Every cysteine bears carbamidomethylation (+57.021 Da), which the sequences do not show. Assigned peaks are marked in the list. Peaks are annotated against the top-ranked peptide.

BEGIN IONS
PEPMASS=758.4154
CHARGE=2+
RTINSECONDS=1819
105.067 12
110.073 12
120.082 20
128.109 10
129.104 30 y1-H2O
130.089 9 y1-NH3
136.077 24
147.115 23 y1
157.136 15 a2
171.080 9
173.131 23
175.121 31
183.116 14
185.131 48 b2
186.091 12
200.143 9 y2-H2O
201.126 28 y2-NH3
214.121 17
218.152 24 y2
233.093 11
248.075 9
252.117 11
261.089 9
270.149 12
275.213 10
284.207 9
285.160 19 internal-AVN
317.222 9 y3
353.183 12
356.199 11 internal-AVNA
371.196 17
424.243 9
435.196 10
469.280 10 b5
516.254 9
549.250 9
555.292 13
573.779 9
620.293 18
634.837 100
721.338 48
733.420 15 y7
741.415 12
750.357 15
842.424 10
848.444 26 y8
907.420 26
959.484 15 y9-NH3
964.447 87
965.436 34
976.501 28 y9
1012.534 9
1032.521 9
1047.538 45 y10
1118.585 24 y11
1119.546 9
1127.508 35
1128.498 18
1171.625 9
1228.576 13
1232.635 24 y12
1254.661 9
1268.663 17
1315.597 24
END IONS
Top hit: LAVNAAQDSTDLVAK [very high]
Modifications: none
Monoisotopic mass: 1514.7940 Da
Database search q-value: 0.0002
Protein's organism: Homo sapiens
Cleavage: one end was not made by the enzyme

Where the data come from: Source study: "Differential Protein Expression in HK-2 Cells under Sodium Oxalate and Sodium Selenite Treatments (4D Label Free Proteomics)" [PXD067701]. Species: Homo sapiens. Conditions of this sample: strain: HK-2; material: cells; treatment: sodium oxalate. Digestion of the proteins employed trypsin. These are HCD spectra acquired on Q Exactive.